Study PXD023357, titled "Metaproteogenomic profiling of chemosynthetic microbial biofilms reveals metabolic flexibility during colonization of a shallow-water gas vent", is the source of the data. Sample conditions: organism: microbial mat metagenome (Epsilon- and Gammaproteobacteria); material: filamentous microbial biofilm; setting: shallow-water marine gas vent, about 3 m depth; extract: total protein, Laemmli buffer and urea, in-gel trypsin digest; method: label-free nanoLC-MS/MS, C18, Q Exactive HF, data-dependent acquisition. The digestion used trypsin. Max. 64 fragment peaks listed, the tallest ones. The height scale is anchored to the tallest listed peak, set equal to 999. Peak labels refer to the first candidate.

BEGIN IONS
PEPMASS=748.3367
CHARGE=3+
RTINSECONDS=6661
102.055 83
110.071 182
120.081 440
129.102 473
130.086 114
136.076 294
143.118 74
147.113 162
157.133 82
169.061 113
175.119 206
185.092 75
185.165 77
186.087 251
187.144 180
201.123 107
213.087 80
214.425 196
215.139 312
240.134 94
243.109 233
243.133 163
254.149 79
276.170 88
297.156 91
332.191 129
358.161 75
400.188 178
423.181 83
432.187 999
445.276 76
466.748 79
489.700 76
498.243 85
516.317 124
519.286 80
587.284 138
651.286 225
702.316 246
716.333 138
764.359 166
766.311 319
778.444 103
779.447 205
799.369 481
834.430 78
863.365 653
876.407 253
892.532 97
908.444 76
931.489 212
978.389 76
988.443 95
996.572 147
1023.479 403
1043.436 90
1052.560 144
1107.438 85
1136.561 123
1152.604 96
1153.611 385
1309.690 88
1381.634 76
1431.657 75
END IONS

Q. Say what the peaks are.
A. y1 = 175.119 | y6 = 651.286 | y7 = 766.311 | y8 = 863.365 | y8++ = 432.187 | y9 = 978.389 | y9++ = 489.700 | y10 = 1107.438 | b2 = 276.170 | b7 = 876.407 | b8 = 1023.479 | b9 = 1136.561 | y7-CH4SO = 702.316 | y8-CH4SO = 799.369 | y8-CH4SO++ = 400.188 | y8-H2O++ = 423.181 | y10-CH4SO = 1043.436 | internal IDE = 358.161 | imm E = 102.055 | imm F = 120.081

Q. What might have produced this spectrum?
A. FKIDEQDFIEDPN(+0.98)GM(+15.99)NASR
Confidence in the match: 0.98

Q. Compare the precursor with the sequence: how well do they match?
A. The calculated m/z equals 748.3356; accordingly, the error equals +1.5 ppm.

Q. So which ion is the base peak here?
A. At m/z 432.187: y8++, corresponding to the last 8 residues (PNGMNASR), charge 2+.

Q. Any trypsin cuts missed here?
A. No cut occurred after K2, so the count is 1.